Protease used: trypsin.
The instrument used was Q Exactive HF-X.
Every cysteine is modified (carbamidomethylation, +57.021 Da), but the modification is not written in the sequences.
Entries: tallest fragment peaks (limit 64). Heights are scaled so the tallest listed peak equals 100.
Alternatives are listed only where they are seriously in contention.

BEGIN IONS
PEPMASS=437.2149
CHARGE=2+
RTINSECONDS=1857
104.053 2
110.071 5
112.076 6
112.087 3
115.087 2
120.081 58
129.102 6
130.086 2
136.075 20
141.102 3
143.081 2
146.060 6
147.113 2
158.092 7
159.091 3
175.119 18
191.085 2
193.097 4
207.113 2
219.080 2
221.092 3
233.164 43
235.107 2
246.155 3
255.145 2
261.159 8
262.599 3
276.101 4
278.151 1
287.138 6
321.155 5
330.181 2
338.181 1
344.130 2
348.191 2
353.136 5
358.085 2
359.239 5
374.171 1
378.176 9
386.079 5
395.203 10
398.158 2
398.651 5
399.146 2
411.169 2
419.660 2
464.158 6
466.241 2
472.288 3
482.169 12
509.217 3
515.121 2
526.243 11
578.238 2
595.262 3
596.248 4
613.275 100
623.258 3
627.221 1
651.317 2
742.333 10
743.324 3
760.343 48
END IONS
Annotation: immonium M 104.053; immonium R-NH3 112.087; immonium F 120.081; immonium Y 136.075; y1-NH3 158.092; y1 175.119; internal SM-CO 191.085; internal GY-CO 193.097; internal FS-CO 207.113; internal SM 219.080; internal GY 221.092; a2 233.164; internal FS 235.107; b2 261.159; internal SMG 276.101; y2-NH3 321.155; b3-H2O 330.181; y2 338.181; b3 348.191; y3-NH3 378.176; y3 395.203; y4-NH3 509.217; y4 526.243; y5-H2O 595.262; y5-NH3 596.248; y5 613.275; y6-H2O 742.333; y6 760.343
Likeliest peptide: IFSMGYR (confidence 0.90)
Mods: none | Chemical formula: C40H60N10O10S | Calculated mass: 872.4215 Da | Precursor mass error: -7.1 ppm | Neutral mass: 872.415 Da | Stretches of unproven order: none